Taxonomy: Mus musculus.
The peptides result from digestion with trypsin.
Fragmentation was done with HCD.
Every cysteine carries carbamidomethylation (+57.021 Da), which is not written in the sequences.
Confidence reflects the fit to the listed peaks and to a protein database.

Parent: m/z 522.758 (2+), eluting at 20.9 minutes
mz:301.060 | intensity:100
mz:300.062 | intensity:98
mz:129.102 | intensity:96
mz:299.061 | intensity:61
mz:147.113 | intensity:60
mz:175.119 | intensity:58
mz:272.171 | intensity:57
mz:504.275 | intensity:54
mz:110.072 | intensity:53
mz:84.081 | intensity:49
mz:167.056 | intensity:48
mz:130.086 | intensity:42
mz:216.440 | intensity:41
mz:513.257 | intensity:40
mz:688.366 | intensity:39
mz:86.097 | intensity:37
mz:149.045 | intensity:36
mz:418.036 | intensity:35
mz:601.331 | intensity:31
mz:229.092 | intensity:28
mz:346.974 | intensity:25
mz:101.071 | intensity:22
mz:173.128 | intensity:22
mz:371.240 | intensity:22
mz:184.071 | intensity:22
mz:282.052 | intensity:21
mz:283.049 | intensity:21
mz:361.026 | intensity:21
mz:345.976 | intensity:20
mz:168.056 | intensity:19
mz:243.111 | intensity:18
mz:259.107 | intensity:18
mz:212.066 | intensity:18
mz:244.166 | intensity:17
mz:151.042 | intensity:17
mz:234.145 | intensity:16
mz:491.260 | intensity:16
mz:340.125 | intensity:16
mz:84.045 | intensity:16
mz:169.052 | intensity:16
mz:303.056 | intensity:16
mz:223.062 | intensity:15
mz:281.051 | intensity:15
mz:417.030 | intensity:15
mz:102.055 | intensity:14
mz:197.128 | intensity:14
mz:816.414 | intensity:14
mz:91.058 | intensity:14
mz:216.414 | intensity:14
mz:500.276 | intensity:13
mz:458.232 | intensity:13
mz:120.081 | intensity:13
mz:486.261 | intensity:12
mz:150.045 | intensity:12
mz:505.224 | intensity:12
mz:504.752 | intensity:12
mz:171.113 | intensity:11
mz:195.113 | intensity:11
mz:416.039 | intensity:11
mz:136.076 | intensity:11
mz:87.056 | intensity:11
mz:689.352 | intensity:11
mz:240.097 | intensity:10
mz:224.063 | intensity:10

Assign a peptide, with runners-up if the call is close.
  NNQSTEVPR	99%

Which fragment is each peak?
84.045  imm(E-H2O)
87.056  a1
101.071  imm(Q)
102.055  imm(E)
175.119  y1
212.066  b2-NH3
229.092  b2
272.171  y2
340.125  b3-NH3
371.240  y3
500.276  y4
601.331  y5
688.366  y6
816.414  y7

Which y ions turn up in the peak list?
y1, y2, y3, y4, y5, y6 and y7.

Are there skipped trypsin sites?
There are none.

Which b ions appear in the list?
b2.

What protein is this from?
Arf-GAP with Rho-GAP domain, ANK repeat and PH domain-containing protein 1 (Arap1, Q4LDD4), residues 720 to 728.